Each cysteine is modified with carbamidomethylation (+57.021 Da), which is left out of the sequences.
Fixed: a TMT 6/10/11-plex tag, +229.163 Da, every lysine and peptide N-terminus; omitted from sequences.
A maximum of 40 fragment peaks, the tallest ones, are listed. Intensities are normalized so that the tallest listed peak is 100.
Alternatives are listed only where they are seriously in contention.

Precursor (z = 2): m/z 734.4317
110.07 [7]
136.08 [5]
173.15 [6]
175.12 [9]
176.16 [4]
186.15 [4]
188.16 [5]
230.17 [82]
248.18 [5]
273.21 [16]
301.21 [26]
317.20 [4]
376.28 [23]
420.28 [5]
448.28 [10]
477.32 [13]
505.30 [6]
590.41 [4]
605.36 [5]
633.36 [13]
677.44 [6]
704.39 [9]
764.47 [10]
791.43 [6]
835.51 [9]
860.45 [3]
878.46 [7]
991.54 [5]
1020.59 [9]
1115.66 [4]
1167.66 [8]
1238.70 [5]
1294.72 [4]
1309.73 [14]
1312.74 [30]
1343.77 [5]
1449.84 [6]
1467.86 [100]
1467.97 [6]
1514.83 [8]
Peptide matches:
- AFGQASSLTK (0.99)
PTMs: only the fixed ones
Formula: C60[13C]8H112N14[15N]2O19
Calculated monoisotopic mass: 1466.8499 Da
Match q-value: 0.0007
Protein match: Zinc finger protein 358 (ZNF358, Q9NW07)
Protein positions: 383-392
Measured neutral mass: 1466.849 Da
Stretches of unproven order: none
Assignments:
110.07 [7] <?>
136.08 [5] <?>
173.15 [6] <?>
175.12 [9] <?>
176.16 [4] <?>
186.15 [4] <?>
188.16 [5] <?>
230.17 [82] <tag ion>
248.18 [5] <?>
273.21 [16] <a1>
301.21 [26] <b1>
317.20 [4] <?>
376.28 [23] <y1>
420.28 [5] <a2>
448.28 [10] <b2>
477.32 [13] <y2>
505.30 [6] <b3>
590.41 [4] <y3>
605.36 [5] <a4>
633.36 [13] <b4>
677.44 [6] <y4>
704.39 [9] <b5>
764.47 [10] <y5>
791.43 [6] <b6>
835.51 [9] <y6>
860.45 [3] <b7-H2O>
878.46 [7] <b7>
991.54 [5] <b8>
1020.59 [9] <y8>
1115.66 [4] <?>
1167.66 [8] <y9>
1238.70 [5] <?>
1294.72 [4] <?>
1309.73 [14] <?>
1312.74 [30] <?>
1343.77 [5] <?>
1449.84 [6] <?>
1467.86 [100] <p>
1467.97 [6] <?>
1514.83 [8] <?>

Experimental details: This one is from Homo sapiens. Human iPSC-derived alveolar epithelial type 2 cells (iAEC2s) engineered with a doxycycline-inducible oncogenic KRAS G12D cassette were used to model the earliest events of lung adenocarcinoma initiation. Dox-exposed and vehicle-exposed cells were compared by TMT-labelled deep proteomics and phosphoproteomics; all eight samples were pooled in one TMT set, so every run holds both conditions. Conditions of this sample: strain: iPSC line with NKX2-1 GFP and SFTPC tdTomato reporters; material: iPSC-derived alveolar epithelial type 2 cells; genotype: doxycycline-inducible KRAS G12D in AAVS1; extract: whole proteome; tmt mix: doxycycline vs vehicle. The sample was digested using trypsin. MS used: Q Exactive HF-X. These are deconvoluted peaks, so an ion of higher charge, the precursor included, can appear at its 1+ m/z.